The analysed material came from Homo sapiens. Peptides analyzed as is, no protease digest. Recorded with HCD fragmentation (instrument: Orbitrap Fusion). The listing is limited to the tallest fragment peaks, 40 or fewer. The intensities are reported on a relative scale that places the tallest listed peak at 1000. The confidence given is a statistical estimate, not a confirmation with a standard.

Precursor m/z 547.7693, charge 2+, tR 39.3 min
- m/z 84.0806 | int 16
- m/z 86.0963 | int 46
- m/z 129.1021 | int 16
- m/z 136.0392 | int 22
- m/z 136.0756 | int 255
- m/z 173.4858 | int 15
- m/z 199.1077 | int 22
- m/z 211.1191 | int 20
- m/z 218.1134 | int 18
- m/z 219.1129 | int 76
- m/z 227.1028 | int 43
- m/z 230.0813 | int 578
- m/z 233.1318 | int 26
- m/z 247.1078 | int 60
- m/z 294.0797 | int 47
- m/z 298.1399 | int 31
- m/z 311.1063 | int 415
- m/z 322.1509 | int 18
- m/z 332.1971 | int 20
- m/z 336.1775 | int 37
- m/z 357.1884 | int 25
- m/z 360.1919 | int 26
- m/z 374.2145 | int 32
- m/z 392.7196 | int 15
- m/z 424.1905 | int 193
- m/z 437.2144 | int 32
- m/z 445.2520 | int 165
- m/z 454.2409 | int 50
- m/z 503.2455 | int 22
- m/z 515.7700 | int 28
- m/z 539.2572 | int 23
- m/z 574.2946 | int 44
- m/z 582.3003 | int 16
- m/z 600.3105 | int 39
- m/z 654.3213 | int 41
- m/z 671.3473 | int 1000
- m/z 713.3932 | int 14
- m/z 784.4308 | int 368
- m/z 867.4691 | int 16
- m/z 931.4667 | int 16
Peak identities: 86.0963: L/I immonium; 136.0756: Y immonium; 199.1077: int(PE-CO); 218.1134: y2+; 227.1028: int(PE); 247.1078: b2-CH4SO+; 298.1399: int(PEA); 311.1063: b2+; 336.1775: y6++; 357.1884: y3-NH3+; 360.1919: b3-CH4SO+; 374.2145: y3+; 392.7196: y7++; 424.1905: b3+; 445.2520: y4+; 454.2409: int(PEAR); 503.2455: b8++; 515.7700: precursor-CH4SO++; 539.2572: precursor-NH3++; 574.2946: y5+; 582.3003: int(PEARQ); 654.3213: y6-NH3+; 671.3473: y6+; 784.4308: y7+; 867.4691: y8-CH4SO+; 931.4667: y8+
What it could be:
1. YM[+15.9949]IPEARQA | confident
PTMs: oxidation on M2
Elemental formula: C47H75N13O15S
Calculated monoisotopic mass: 1093.5226 Da
Precursor error: +1.3 ppm
Source protein: Ubiquitin carboxyl-terminal hydrolase 34 (USP34, Q70CQ2)
Residues: 1913-1921
Observed mass: 1093.524 Da